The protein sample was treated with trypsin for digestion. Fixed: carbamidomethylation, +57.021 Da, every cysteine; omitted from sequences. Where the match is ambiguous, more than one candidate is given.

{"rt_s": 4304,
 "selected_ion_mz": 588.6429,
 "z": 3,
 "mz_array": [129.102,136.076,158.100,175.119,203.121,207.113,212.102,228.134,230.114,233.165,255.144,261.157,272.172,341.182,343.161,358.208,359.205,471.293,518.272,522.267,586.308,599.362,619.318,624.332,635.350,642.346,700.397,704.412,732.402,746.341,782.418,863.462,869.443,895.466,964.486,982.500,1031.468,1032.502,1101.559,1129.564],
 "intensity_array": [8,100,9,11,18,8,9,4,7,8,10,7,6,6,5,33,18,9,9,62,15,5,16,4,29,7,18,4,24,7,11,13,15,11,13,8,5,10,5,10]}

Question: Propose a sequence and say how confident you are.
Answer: VRFDTLYSFIYSPR, very high

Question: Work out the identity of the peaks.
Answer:
175.119  y1
272.172  y2
359.205  y3
522.267  y4
635.350  y5
782.418  y6
869.443  y7
518.272  b4
619.318  b5
732.402  b6
895.466  b7
982.500  b8
1129.564  b9
255.144  y2-NH3
964.486  b8-H2O
704.412  a6
233.165  int(FI-CO)
261.157  int(FI)
136.076  Y immonium

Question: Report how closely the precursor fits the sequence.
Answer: Calculated m/z 588.6420 implies an error of +1.5 ppm.